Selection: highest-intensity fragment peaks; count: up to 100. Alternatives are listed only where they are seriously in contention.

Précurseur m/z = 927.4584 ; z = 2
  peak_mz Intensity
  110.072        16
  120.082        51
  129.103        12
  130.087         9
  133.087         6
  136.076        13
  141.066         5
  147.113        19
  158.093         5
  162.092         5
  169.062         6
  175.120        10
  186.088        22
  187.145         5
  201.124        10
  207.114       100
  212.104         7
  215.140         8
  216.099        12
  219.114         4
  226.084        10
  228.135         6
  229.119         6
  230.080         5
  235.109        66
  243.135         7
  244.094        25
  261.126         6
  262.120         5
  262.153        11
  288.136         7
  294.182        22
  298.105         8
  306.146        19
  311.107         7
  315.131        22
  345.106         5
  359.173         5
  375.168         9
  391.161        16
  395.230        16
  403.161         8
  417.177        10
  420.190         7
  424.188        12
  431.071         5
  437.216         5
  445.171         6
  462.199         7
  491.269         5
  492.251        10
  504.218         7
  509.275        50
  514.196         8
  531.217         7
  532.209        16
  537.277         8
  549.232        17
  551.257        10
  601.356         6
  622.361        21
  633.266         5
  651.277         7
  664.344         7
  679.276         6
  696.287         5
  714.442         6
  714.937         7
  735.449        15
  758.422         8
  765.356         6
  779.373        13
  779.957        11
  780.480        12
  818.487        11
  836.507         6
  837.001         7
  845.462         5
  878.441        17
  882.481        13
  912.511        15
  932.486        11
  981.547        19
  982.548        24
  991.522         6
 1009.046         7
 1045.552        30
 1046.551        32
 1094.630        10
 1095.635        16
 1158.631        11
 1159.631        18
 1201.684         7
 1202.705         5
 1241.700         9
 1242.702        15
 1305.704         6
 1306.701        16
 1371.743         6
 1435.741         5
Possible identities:
- SFANEFLYM(+15.99)LINTFK (confidence 90%)
Formula: C88H128N18O24S
Calculated monoisotopic mass: 1852.9070 Da
Intensity explained: 61%
Cleavages seen: 13 of 14
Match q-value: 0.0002
Assigned peaks: 207.114 = a2 | 235.109 = b2 | 120.082 = Imm-F | 509.275 = y4 | 1046.551 = y8 iso1 | 1045.552 = y8 | 244.094 = int. NE | 315.131 = int. ANE | 294.182 = y2 | 186.088 = int. AN | 622.361 = y5 | 306.146 = b3 | 981.547 = y8-CH4SO | 147.113 = y1 | 549.232 = b5 | 395.230 = y3 | 532.209 = b5-NH3 | 391.161 = int. NEF | 735.449 = y6 | 136.076 = Imm-Y | 882.481 = y7 | 129.103 = y1-H2O | 216.099 = int. NT | 1158.631 = y9 | 1094.630 = y9-CH4SO | 492.251 = y4-NH3 | 226.084 = int. NE-H2O | 130.087 = y1-NH3 | 1241.700 = y10-CH4SO | 403.161 = b4-NH3 | 537.277 = int. LYM(+15.99)L | 462.199 = int. FANE | 531.217 = b5-H2O | 288.136 = b3-H2O | 311.107 = int. YM(+15.99) | 420.190 = b4 | 679.276 = b6-NH3 | 1305.704 = y10 | 261.126 = int. M(+15.99)L | 228.135 = int. IN | 158.093 = int. AN-CO | 491.269 = y4-H2O | 219.114 = int. FA

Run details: Proteins were subjected to digestion with trypsin. These are HCD spectra acquired on Q Exactive HF-X.